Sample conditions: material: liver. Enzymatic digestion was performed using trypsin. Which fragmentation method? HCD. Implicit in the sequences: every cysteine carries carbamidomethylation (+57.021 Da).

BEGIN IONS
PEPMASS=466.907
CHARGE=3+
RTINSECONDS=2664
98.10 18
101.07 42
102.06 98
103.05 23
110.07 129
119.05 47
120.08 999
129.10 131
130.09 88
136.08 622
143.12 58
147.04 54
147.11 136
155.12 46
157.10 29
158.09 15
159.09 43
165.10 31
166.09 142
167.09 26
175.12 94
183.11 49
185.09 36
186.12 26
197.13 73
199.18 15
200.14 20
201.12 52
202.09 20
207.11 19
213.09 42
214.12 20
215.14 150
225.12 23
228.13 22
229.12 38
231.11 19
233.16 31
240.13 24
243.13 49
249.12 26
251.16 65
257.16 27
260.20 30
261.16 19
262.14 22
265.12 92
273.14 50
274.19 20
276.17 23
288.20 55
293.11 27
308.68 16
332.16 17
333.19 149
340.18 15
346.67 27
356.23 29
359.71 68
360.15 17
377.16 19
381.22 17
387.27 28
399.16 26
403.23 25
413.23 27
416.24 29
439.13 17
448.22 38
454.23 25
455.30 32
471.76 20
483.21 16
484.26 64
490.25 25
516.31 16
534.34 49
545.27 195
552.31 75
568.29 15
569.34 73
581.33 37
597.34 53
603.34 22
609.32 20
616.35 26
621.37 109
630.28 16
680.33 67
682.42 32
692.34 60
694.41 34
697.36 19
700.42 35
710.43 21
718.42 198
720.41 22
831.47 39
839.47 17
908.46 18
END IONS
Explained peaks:
147.11  y1 +K
260.20  y2 +I
581.33  y5 +SSF
694.41  y6 +L
831.47  y7 +H
416.24  y7++
293.11  b2 +YE
129.10  y1-H2O
130.09  y1-NH3
471.76  y8-NH3++
609.32  y10-H2O++
265.12  a2
101.07  imm. Q
102.06  imm. E
110.07  imm. H
120.08  imm. F
136.08  imm. Y
Suggested sequence: YEFQHLSSFIK, probability 80%
Neutral mass: 1397.699 Da